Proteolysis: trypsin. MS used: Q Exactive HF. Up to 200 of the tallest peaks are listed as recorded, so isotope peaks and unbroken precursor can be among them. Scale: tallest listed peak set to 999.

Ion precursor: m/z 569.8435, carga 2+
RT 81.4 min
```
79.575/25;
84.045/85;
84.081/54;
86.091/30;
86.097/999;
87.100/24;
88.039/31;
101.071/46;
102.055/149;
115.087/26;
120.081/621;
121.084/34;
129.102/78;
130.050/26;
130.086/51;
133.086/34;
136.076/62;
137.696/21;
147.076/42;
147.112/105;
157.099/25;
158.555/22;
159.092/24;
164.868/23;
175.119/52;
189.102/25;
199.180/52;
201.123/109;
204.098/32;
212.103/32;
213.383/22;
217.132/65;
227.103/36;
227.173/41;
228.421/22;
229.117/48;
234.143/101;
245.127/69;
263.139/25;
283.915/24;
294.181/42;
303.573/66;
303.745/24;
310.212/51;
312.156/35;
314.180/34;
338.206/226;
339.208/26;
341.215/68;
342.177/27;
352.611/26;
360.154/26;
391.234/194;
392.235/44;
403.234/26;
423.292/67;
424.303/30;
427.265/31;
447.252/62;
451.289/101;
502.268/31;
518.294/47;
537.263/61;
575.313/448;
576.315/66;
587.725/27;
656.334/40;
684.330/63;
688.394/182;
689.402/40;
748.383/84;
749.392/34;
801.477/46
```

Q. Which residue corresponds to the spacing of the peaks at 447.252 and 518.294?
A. For a gap of 71.042, the match is alanine (A), with residue mass 71.037.

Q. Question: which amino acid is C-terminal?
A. It is lysine (K).

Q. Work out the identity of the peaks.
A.
- 147.112: y1 +K
- 234.143: y2 +S
- 447.252: y5 +GGV
- 518.294: y6 +A
- 575.313: y7 +G
- 688.394: y8 +L
- 801.477: y9 +L
- 338.206: b3 +[Gln->pyro-Glu]-QLL
- 451.289: b4 +L
- 129.102: y1-H2O
- 130.086: y1-NH3
- 84.045: a1
- 310.212: a3
- 423.292: a4
- 199.180: int LL-CO
- 227.173: int LL
- 84.081: immonium K-NH3
- 86.097: immonium L/I
- 101.071: immonium Q
- 87.100: immonium L/I M+1
- 339.208: b3 M+1
- 576.315: y7 M+1
- 689.402: y8 M+1

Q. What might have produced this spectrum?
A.
1) [Gln->pyro-Glu]-QLLLLGAGGVSK, near certain, 99%

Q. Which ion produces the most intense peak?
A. The identity of the m/z 86.097 peak is immonium L/I: the immonium ion of leucine or isoleucine.

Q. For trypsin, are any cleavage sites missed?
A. No missed cleavages.

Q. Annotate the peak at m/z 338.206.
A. The signal at m/z 338.206 is annotated b3: the first 3 residues (QLL), charge 1+.

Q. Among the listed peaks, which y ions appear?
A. y1, y2, y5, y6, y7, y8 and y9.